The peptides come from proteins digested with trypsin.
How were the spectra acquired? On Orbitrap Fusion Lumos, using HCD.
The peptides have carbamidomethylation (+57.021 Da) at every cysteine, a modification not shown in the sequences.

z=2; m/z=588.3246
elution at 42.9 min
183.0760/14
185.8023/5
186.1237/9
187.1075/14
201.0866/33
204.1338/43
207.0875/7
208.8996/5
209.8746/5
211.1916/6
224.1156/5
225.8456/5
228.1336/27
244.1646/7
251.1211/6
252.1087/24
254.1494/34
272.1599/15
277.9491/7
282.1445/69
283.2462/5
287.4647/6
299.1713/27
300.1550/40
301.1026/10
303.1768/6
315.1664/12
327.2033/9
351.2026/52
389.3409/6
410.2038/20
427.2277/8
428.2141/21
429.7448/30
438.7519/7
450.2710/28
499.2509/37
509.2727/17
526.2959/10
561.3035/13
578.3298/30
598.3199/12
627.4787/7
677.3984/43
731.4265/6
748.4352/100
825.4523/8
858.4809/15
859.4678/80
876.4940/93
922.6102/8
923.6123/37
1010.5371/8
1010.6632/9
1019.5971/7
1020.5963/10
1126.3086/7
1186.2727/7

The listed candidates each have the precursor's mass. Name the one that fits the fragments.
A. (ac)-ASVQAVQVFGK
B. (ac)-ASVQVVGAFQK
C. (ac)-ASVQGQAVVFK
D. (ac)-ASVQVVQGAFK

A, i.e. (ac)-ASVQAVQVFGK. b and y ions matched in the spectrum: 14 for A, 6 for B, 6 for C and 6 for D.

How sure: confident
Peak identities:
ion	m/z
y2	204.1338
y3	351.2026
y4	450.2710
y5	578.3298
y6	677.3984
y7	748.4352
y8	876.4940
y8^2	438.7519
b2	201.0866
b3	300.1550
b4	428.2141
b5	499.2509
b6	598.3199
b8	825.4523
y2-H2O	186.1237
y2-NH3	187.1075
y5-NH3	561.3035
y8-NH3	859.4678
b2-H2O	183.0760
b3-H2O	282.1445
b4-H2O	410.2038
a3	272.1599
int VQ	228.1336
int VQA	299.1713
int SVQ	315.1664
int VQV	327.2033
int QAVQ	427.2277